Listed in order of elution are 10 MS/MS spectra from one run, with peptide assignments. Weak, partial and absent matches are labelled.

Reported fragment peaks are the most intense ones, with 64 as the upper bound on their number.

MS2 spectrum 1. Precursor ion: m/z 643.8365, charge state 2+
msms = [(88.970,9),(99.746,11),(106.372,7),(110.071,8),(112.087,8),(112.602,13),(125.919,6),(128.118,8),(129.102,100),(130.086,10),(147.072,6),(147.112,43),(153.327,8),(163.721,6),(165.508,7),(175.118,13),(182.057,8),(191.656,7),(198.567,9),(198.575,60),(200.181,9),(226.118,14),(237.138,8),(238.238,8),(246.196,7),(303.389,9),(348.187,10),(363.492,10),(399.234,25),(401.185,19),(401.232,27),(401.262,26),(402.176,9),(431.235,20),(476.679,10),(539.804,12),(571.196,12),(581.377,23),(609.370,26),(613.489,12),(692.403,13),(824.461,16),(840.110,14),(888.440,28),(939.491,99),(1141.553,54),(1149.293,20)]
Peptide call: RIEPLTNDSNK (99%)
Modified residues: none; Monoisotopic mass: 1285.6626 Da; Cleavages seen: 5 of 10; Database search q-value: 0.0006; Residues whose order the peaks leave open: R1-E3, P4-L5, T6-N7, S9-N10
Interpreted peaks:
147.112 → y(1)
348.187 → y(3)
888.440 → y(8)
399.234 → b(3)
609.370 → b(5)
824.461 → b(7)
939.491 → b(8)
129.102 → y(1)-H2O
130.086 → y(1)-NH3
692.403 → b(6)-H2O
581.377 → a(5)
112.087 → immonium R-NH3

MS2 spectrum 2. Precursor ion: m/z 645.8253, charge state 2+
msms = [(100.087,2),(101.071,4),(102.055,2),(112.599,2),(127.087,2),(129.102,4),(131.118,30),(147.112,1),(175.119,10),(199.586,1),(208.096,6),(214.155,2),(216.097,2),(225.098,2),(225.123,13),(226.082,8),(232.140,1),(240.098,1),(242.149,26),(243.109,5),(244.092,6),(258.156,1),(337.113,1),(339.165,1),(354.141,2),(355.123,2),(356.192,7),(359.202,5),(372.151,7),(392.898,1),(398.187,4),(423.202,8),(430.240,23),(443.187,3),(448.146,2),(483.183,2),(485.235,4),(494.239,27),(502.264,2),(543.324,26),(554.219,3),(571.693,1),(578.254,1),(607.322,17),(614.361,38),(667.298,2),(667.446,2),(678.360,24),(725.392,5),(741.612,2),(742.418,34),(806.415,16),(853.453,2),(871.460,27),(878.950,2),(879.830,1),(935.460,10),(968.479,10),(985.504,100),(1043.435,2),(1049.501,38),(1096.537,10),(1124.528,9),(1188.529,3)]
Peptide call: LQNEQAIATM(ox)R (99%)
Modified residues: oxidation on M10; Monoisotopic mass: 1289.6398 Da; Cleavages seen: 8 of 10; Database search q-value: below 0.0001; Residues whose order the peaks leave open: L1-Q2, T9-M10
Interpreted peaks:
175.119 → y(1)
423.202 → y(3)
494.239 → y(4)
607.322 → y(5)
678.360 → y(6)
806.415 → y(7)
935.460 → y(8)
1049.501 → y(9)
242.149 → b(2)
356.192 → b(3)
485.235 → b(4)
258.156 → y(2)-CH4SO
359.202 → y(3)-CH4SO
430.240 → y(4)-CH4SO
543.324 → y(5)-CH4SO
614.361 → y(6)-CH4SO
742.418 → y(7)-CH4SO
871.460 → y(8)-CH4SO
985.504 → y(9)-CH4SO
225.123 → b(2)-NH3
339.165 → b(3)-NH3
667.298 → b(6)-NH3
214.155 → a(2)
354.141 → int. QNE-H2O
372.151 → int. QNE
443.187 → int. NEQA
101.071 → immonium Q
102.055 → immonium E

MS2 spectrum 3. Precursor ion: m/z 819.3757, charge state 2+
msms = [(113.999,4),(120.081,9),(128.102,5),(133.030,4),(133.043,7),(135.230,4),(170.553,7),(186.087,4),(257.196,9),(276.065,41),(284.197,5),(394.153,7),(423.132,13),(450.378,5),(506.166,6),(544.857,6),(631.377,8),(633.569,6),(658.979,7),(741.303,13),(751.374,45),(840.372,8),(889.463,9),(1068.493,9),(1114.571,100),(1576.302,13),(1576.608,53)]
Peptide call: C(cam)DFTPQEEEQVKK (90%)
Modified residues: carbamidomethylation on C1; Monoisotopic mass: 1636.7403 Da; Cleavages seen: 5 of 12; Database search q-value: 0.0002; Residues whose order the peaks leave open: C1-D2, P5-Q6, E9-K13
Interpreted peaks:
631.377 → y(5)
889.463 → y(7)
1114.571 → y(9)
276.065 → b(2)
423.132 → b(3)
257.196 → y(2)-H2O
506.166 → b(4)-H2O
133.043 → a(1)
741.303 → int. PQEEEQ
120.081 → immonium F

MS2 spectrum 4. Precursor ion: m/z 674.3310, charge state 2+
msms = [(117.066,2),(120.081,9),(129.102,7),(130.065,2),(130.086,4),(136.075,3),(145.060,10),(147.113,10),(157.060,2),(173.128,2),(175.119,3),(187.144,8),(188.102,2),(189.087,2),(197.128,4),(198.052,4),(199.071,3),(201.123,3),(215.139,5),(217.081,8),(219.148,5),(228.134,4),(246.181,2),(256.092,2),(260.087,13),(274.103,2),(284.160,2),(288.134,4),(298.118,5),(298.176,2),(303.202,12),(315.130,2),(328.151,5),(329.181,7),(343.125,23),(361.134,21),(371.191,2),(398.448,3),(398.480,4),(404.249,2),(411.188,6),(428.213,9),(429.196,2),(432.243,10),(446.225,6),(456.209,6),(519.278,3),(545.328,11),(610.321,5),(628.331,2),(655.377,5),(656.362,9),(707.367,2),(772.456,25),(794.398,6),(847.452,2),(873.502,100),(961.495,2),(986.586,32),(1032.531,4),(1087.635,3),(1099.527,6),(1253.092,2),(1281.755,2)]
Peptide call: EWANTNLDISGK (90%)
Modified residues: none; Monoisotopic mass: 1346.6466 Da; Cleavages seen: 6 of 11; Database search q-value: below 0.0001; Residues whose order the peaks leave open: E1-W2, T5-L7, I9-G11
Interpreted peaks:
147.113 → y(1)
404.249 → y(4)
519.278 → y(5)
847.452 → y(8)
961.495 → y(9)
1032.531 → y(10)
129.102 → y(1)-H2O
130.086 → y(1)-NH3
298.118 → b(2)-H2O
288.134 → a(2)
Further peaks fit a co-eluting peptide: SGDTITVQLEGVK, charge 2, m/z 673.86; its peaks: b(2) 145.060, y(2) 246.181, b(3) 260.087, y(3) 303.202, b(4) 361.134, y(4) 432.243, y(5) 545.328, y(7) 772.456, y(8) 873.502, y(9) 986.586, y(10) 1087.635

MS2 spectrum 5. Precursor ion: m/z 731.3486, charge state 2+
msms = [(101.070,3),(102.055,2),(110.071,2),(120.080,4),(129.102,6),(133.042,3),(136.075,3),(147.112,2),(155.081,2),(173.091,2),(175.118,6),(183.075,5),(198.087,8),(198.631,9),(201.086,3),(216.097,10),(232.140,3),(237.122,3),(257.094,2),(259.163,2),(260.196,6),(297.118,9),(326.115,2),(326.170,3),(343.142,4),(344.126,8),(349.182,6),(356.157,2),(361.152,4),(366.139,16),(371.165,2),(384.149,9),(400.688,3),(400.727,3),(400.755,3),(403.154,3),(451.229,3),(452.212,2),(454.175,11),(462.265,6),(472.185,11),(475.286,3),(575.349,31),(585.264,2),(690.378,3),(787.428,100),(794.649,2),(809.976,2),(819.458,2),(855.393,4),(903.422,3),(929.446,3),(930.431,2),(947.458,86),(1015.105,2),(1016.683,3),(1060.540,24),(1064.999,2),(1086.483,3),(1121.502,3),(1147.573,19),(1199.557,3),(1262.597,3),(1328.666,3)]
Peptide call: EANSLC(cam)PDLLSSR (90%)
Modified residues: carbamidomethylation on C6; Monoisotopic mass: 1460.6929 Da; Cleavages seen: 10 of 12; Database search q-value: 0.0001; Residues whose order the peaks leave open: E1-A2
Interpreted peaks:
175.118 → y(1)
349.182 → y(3)
462.265 → y(4)
575.349 → y(5)
690.378 → y(6)
787.428 → y(7)
947.458 → y(8)
1060.540 → y(9)
1147.573 → y(10)
201.086 → b(2)
929.446 → y(8)-H2O
930.431 → y(8)-NH3
183.075 → b(2)-H2O
297.118 → b(3)-H2O
384.149 → b(4)-H2O
102.055 → a(1)
173.091 → a(2)
326.170 → int. PDL
343.142 → int. SLC(cam)-H2O
361.152 → int. SLC(cam)
133.042 → immonium C(cam)

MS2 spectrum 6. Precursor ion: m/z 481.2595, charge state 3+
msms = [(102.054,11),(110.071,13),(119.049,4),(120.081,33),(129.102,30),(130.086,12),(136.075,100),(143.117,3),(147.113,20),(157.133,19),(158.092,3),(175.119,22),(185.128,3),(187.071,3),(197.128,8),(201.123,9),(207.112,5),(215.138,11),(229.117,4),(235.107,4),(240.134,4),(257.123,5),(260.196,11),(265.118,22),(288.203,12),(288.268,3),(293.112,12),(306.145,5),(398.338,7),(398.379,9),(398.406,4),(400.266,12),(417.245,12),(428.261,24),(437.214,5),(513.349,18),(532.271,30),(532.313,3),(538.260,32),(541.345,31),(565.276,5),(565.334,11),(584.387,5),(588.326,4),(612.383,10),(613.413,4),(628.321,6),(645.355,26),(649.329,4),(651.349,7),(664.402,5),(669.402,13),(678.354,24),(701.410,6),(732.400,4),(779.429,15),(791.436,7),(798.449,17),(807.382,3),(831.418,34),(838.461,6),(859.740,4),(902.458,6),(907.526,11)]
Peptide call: YEIEKDVAAYIK (90%)
Modified residues: none; Monoisotopic mass: 1440.7500 Da; Cleavages seen: 7 of 11; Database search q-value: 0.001; Residues whose order the peaks leave open: Y1-E2, I3-E4, A8-Y10
Interpreted peaks:
147.113 → y(1)
260.196 → y(2)
565.334 → y(5)
664.402 → y(6)
779.429 → y(7)
907.526 → y(8)
293.112 → b(2)
129.102 → y(1)-H2O
130.086 → y(1)-NH3
265.118 → a(2)
306.145 → int. AAY
102.054 → immonium E
136.075 → immonium Y
Further peaks fit a co-eluting peptide: RATVLAGELDELR, charge 3, m/z 481.60; its peaks: y(1) 175.119, y(2) 288.203, y(3) 417.245, b(4) 428.261, y(4) 532.271, b(5) 541.345, b(6) 612.383, y(5) 645.355, b(7) 669.402, b(8) 798.449, y(7) 831.418, y(8) 902.458

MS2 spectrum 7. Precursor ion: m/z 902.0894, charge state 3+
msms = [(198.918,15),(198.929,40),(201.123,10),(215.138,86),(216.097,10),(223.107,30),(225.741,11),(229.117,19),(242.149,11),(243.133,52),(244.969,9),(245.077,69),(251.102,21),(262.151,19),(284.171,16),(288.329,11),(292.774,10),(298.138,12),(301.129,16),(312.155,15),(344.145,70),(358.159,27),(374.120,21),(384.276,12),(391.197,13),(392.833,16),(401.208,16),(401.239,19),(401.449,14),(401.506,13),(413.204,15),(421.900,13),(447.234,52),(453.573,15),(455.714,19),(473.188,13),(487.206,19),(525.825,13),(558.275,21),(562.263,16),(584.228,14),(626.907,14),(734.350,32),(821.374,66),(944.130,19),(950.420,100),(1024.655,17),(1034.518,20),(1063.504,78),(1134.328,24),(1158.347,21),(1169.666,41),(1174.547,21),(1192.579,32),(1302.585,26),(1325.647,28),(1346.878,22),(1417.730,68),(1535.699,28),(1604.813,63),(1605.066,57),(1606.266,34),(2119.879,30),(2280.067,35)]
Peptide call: LEDEVEDVLQSQQQLESTADYHK (90%)
Modified residues: none; Monoisotopic mass: 2703.2511 Da; Cleavages seen: 10 of 22; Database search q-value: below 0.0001; Residues whose order the peaks leave open: L1-E2, V5-Q14, T18-A19, H22-K23
Interpreted peaks:
284.171 → y(2)
447.234 → y(3)
562.263 → y(4)
734.350 → y(6)
821.374 → y(7)
950.420 → y(8)
1063.504 → y(9)
243.133 → b(2)
358.159 → b(3)
487.206 → b(4)
1174.547 → y(10)-NH3
1302.585 → y(11)-NH3
215.138 → a(2)
344.145 → int. DEV
374.120 → int. EDE
473.188 → int. EDEV

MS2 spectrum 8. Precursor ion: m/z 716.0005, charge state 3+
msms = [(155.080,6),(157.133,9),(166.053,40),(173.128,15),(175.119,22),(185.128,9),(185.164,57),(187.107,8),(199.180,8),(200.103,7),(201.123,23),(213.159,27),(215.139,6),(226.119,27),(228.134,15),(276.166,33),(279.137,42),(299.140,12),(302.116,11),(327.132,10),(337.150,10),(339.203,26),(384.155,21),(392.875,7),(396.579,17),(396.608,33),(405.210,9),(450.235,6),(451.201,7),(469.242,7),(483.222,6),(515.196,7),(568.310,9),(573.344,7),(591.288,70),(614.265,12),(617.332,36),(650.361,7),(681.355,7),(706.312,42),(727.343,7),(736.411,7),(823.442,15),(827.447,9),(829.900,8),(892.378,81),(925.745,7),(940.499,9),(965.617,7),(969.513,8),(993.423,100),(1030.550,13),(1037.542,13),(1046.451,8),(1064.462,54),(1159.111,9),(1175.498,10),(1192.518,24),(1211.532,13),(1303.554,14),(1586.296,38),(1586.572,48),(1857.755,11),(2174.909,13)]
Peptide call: IVYYGMVQQATGEDWETR (99%)
Modified residues: none; Monoisotopic mass: 2144.9837 Da; Cleavages seen: 11 of 17; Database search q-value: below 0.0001; Residues whose order the peaks leave open: I1-V2, Y3-M6, V7-Q8, G12-E13
Interpreted peaks:
175.119 → y(1)
276.166 → y(2)
405.210 → y(3)
591.288 → y(4)
706.312 → y(5)
892.378 → y(7)
993.423 → y(8)
1064.462 → y(9)
1192.518 → y(10)
213.159 → b(2)
727.343 → b(6)
1046.451 → y(9)-H2O
1175.498 → y(10)-NH3
1303.554 → y(11)-NH3
185.164 → a(2)
200.103 → int. QA
228.134 → int. VQ
299.140 → int. YY-CO
327.132 → int. YY
384.155 → int. YYG
451.201 → int. YGMV
483.222 → int. VYYG
515.196 → int. YYGM

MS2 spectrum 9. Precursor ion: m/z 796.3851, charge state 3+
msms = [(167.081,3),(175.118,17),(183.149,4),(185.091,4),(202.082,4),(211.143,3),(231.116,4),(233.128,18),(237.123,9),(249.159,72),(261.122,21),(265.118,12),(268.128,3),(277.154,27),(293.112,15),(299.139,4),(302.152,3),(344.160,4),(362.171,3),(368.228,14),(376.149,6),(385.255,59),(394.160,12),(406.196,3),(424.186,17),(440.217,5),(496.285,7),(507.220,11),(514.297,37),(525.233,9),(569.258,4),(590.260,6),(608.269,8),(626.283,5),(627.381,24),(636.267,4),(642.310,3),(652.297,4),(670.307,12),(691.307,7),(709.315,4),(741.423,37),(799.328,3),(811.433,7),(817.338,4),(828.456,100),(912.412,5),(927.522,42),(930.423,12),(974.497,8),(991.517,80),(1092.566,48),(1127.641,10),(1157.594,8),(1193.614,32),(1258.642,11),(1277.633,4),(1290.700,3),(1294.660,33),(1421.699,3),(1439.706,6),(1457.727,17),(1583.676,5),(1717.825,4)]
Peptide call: YIYETPYYTTTYSNIEPIR (99%)
Modified residues: none; Monoisotopic mass: 2386.1369 Da; Cleavages seen: 15 of 18; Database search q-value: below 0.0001; Residues whose order the peaks leave open: Y1-I2, P6-Y7, P17-I18
Interpreted peaks:
175.118 → y(1)
385.255 → y(3)
514.297 → y(4)
627.381 → y(5)
741.423 → y(6)
828.456 → y(7)
991.517 → y(8)
1092.566 → y(9)
1193.614 → y(10)
1294.660 → y(11)
1457.727 → y(12)
1717.825 → y(14)
277.154 → b(2)
440.217 → b(3)
569.258 → b(4)
670.307 → b(5)
930.423 → b(7)
368.228 → y(3)-NH3
496.285 → y(4)-H2O
811.433 → y(7)-NH3
974.497 → y(8)-NH3
1277.633 → y(11)-NH3
1439.706 → y(12)-H2O
652.297 → b(5)-H2O
912.412 → b(7)-H2O
249.159 → a(2)
642.310 → a(5)
183.149 → int. PI-CO
202.082 → int. SN
211.143 → int. PI
233.128 → int. PY-CO
237.123 → int. YT-CO
261.122 → int. PY
265.118 → int. YT
293.112 → int. YE
344.160 → int. TPY-H2O
362.171 → int. TPY
376.149 → int. YET-H2O
394.160 → int. YET
406.196 → int. IYE
424.186 → int. PYY
525.233 → int. TPYY
626.283 → int. PYYTT

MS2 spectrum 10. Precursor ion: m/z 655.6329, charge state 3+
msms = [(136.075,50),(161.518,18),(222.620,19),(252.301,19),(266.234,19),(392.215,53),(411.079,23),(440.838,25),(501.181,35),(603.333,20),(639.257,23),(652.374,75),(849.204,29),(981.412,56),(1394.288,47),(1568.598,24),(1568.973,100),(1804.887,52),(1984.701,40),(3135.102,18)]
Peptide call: (ac)-AEEEISALVIDNGSGMC(cam)K (60%) or other (40%)
Interpreted peaks:
639.257 → y(6)
981.412 → y(9)
501.181 → b(4)

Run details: Organism: Schistosoma mansoni. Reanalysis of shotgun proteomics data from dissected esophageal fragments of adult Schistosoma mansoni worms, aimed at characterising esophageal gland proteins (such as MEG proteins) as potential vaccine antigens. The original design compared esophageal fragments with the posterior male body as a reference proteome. Sample conditions: material: esophageal fragment of adult worm; time: adult, 45 days after mouse infection. Enzymatic digestion was performed using trypsin. The measurements were made on Q Exactive HF.